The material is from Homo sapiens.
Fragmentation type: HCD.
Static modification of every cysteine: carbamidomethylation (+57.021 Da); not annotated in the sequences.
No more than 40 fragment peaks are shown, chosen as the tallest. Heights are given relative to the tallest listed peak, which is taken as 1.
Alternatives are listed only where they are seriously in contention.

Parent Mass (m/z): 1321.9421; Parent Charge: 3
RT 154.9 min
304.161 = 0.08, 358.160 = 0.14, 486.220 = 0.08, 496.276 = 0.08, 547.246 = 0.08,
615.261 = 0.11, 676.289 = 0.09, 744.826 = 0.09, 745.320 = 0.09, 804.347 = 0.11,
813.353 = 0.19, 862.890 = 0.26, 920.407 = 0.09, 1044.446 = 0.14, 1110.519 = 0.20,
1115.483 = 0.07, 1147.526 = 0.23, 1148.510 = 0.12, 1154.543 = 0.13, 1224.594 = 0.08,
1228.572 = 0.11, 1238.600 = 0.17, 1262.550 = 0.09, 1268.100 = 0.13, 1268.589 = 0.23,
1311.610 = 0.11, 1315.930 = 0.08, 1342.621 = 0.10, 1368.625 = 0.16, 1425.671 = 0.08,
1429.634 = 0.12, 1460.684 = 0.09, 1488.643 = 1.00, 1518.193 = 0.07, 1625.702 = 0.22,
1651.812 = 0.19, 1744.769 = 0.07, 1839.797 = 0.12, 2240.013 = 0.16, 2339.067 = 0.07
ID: [Carbamyl]-SDLQEEGKNAINSPMSPALVDVHPEDTQLEENEER - very likely, 90%
Explained intensity: 77% | Bond coverage: 15 of 34 | Protein: Beta-parvin (PARVB, Q9HBI1) | Observed mass: 3962.804 Da | Stretches of unproven order: S1-N9, P14-S16, P17-V20, P24-E25, T27-E30, N32-E33, E34-R35
Fragment matches: 304.16: y2, 547.25: y4, 676.29: y5, 1147.53: y9, 1262.55: y10, 1488.64: y12, 744.83: y12(2+), 1625.70: y13, 813.35: y13(2+), 862.89: y14(2+), 1839.80: y15, 920.41: y15(2+), 1110.52: y19(2+), 1268.10: y22(2+), 1311.61: y23(2+), 1368.63: y24(2+), 1460.68: y26(2+), 1044.45: b9, 1115.48: b10, 1228.57: b11, 1342.62: b12, 1429.63: b13, 1744.77: b16, 2240.01: b21, 1238.60: b23(2+), 804.35: y13-18(2+), 1315.93: parent-18(3+), 486.22: DLQE internal, 496.28: PALVD internal